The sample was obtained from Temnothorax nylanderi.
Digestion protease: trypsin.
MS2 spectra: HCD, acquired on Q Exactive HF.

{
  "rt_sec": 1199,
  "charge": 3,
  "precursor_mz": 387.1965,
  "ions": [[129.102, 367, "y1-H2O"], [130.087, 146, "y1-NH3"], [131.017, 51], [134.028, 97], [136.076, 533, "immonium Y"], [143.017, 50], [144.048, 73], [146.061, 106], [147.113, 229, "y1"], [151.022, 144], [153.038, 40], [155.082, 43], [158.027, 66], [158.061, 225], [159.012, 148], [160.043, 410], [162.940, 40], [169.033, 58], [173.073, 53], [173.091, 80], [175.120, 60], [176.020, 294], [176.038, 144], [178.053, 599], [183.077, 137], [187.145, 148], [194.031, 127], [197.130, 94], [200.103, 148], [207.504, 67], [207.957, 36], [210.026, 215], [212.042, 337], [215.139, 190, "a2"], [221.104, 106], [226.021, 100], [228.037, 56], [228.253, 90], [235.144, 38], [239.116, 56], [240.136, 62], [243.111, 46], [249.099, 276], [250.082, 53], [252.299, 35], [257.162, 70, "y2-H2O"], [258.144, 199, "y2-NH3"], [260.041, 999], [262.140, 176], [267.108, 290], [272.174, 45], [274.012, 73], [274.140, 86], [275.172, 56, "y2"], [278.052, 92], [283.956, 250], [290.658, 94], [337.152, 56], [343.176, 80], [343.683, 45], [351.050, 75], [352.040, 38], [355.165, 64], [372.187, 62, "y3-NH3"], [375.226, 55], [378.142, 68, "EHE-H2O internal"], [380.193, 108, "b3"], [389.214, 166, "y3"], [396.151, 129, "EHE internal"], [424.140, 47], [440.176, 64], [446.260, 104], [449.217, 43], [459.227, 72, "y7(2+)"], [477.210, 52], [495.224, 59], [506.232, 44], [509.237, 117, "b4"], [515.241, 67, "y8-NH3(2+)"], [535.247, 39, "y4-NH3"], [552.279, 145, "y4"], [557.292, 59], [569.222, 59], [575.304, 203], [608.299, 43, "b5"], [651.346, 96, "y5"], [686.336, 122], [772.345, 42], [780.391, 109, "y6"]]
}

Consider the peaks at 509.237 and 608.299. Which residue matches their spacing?
Observed difference: 99.062. Matching residue: valine (V). Residue mass: 99.068.

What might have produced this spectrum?
LEHEVYNQK
Conf.: almost certain, 99%
Lower-ranked matches: none found

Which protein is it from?
Laminin subunit alpha (LOC112458083, A0A6J1Q504, Temnothorax curvispinosus), residues 2157 to 2165.

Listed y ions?
y1, y2, y3, y4, y5, y6 and y7.

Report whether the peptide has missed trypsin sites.
None.